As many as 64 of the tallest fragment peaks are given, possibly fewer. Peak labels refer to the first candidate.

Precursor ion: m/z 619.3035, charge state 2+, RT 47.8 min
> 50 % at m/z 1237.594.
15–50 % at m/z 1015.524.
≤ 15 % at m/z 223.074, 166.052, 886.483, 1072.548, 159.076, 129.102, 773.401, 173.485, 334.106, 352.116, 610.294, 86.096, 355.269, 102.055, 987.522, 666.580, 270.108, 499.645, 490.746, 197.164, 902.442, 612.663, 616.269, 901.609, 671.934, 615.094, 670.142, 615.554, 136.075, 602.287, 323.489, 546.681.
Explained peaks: 166.052 y1 +M(+15.99) | 223.074 y2 +G | 352.116 y3 +E | 355.269 b3 +KLL | 773.401 b7 | 886.483 b8 +I | 1015.524 b9 +E | 1072.548 b10 +G | 159.076 y2-CH4SO | 334.106 y3-H2O | 610.294 prec-H2O^2+ | 1237.594 prec | 86.096 immonium L/I | 102.055 immonium E
First choice: KLLSSEDIEGM(+15.99) 0.99
Modified residues: oxidation on M11
Chemical formula: C51H88N12O21S
Error: +1.4 ppm
Cleavages seen: 5 of 10
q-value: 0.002
Protein match: Methionine aminopeptidase 1 (METAP1, P53582)
Taxon: Homo sapiens
Neutral mass: 1236.592 Da
Stretches of unproven order: K1-L3, S4-D7

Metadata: Taxon: Homo sapiens. Digestion protocol: none (no protease). What were the spectra measured on? Orbitrap Fusion.